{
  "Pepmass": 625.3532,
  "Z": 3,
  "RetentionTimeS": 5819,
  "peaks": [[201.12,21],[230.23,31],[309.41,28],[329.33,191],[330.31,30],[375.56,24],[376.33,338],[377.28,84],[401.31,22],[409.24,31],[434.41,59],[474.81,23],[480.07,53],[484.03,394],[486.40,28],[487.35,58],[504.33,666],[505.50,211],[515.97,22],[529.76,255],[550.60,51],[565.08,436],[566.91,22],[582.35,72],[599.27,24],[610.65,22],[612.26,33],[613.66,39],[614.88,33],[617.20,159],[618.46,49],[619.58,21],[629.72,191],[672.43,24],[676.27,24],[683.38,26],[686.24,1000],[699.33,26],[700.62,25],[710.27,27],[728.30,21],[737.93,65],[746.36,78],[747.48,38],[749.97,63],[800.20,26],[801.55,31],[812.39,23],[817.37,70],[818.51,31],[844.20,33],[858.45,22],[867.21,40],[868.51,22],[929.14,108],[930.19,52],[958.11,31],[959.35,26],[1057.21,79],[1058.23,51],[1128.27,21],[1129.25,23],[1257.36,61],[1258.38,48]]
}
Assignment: [TMT6plex]-VPGVTDC[Carbamidomethyl]VAEIQK[TMT6plex] (very high)
Bond coverage: 8 of 12
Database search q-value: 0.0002
Protein: Nucleosome-remodeling factor subunit BPTF (BPTF, Q12830)
Precursor neutral mass: 1873.038 Da
Order not shown by the fragments: P2-V4, D6-V8
Ions assigned: 329.33 -> b1 | 376.33 -> y1 | 377.28 -> y1 isotope | 504.33 -> y2 | 505.50 -> y2 isotope | 529.76 -> y7-H2O^2 or b8^2 | 565.08 -> b9^2 | 582.35 -> b4 | 599.27 -> y3-H2O | 617.20 -> y3 | 629.72 -> b10^2 | 683.38 -> b5 | 686.24 -> b11^2 | 746.36 -> y4 | 747.48 -> y4 isotope | 749.97 -> b12^2 | 817.37 -> y5 | 818.51 -> y5 isotope

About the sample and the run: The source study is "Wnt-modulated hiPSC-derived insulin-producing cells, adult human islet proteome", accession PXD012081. Derived from Homo sapiens. Sample conditions: run type: fraction series; material: hiPSC-derived pancreatic endocrine cells and adult pancreatic islets (mixed in TMT pool); extract: basic pH reversed-phase peptide fraction. Peptides were produced with trypsin as the protease. Run on Orbitrap Fusion, fragmented with CID. MS2 resolution: low (0.5 m/z tolerance).